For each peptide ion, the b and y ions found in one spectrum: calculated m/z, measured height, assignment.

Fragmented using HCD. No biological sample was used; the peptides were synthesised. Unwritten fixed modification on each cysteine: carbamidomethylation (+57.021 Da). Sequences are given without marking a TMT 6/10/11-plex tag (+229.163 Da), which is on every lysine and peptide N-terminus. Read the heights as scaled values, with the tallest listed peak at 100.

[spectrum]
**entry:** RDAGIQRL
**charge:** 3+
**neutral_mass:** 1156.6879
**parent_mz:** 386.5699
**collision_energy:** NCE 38
ProductMz  INTENSITY %  Annotation
132.102  10  y1
193.639  26  b1++
251.153  76  b2++
286.671  6  b3++
288.203  12  y2
315.182  48  b4++
371.724  42  b5++
386.271  12  b1
416.262  100  y3
435.753  55  b6++
501.298  12  b2
529.346  21  y4
586.367  37  y5
629.357  14  b4
657.404  26  y6
742.441  8  b5
772.431  12  y7

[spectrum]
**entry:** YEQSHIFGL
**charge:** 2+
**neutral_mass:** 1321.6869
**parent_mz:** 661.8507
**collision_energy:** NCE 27
ProductMz  INTENSITY %  Annotation
189.123  1  y2
336.192  7  y3
437.716  100  b5++
449.276  3  y4
494.258  70  b6++
522.276  1  b2
567.793  34  b7++
586.335  1  y5
596.303  17  b8++
650.335  2  b3
737.367  5  b4
874.426  8  b5
987.510  4  b6

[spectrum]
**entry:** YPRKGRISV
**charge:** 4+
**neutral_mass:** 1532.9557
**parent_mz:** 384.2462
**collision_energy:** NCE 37
ProductMz  INTENSITY %  Annotation
118.086  20  y1
205.118  17  y2
323.697  7  b3++
354.227  10  b5+++
381.250  16  y8+++
393.234  100  b1
406.261  19  b6+++
443.956  8  b7+++
444.795  27  y6++
472.966  8  b8+++
530.837  16  b5++
531.325  20  y5
608.888  6  b6++

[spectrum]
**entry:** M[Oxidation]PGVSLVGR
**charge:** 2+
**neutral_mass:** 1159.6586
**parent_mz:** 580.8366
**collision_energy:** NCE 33
ProductMz  INTENSITY %  Annotation
175.119  33  y1
377.206  58  b1
784.468  100  y8
830.464  8  b6

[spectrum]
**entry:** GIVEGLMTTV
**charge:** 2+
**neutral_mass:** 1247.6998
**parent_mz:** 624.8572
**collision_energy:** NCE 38
ProductMz  INTENSITY %  Annotation
118.086  4  y1
219.134  27  y2
287.192  3  b1
320.182  2  y3
400.276  17  b2
499.344  21  b3
628.387  19  b4
685.408  98  b5
798.492  100  b6
929.533  24  b7
1030.580  3  b8

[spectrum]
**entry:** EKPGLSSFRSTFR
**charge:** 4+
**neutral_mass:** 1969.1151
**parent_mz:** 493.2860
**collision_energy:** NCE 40
ProductMz  INTENSITY %  Annotation
175.119  100  y1
322.187  11  y2
333.688  3  y5++
358.739  32  b2++
359.213  16  b1
407.222  4  y6++
423.235  11  y3
435.776  64  b4++
450.738  2  y7++
487.626  20  b9+++
492.318  27  b5++
510.267  44  y4
516.636  2  b10+++
535.834  30  b6++
537.977  13  y12+++
550.319  7  b11+++
550.796  2  y9++
579.350  19  b7++
627.833  32  y11++
652.884  14  b8++
666.368  1  y5
806.462  8  y12++
813.437  3  y6
987.501  2  y8
1100.585  2  y9
1254.659  4  y11

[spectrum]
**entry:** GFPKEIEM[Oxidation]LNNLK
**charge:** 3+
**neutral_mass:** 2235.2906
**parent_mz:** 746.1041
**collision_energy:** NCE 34
ProductMz  INTENSITY %  Annotation
287.192  21  b1
376.276  71  y1
434.260  43  b2
444.789  14  b4++
489.360  29  y2
509.310  79  b5++
565.852  43  b6++
603.403  36  y3
630.374  100  b7++
703.891  29  b8++
717.446  50  y4
760.433  14  b9++
817.455  7  b10++
830.530  21  y5
874.476  7  b11++
902.026  14  y11++

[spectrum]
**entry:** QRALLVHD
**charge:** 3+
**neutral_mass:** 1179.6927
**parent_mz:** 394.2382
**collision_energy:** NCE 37
ProductMz  INTENSITY %  Annotation
134.045  5  y1
257.669  16  b2++
271.104  31  y2
293.187  19  b3++
349.729  64  b4++
358.229  8  b1
370.172  3  y3
406.271  100  b5++
455.805  24  b6++
483.256  1  y4
514.330  2  b2
585.367  2  b3
698.451  15  b4
811.535  23  b5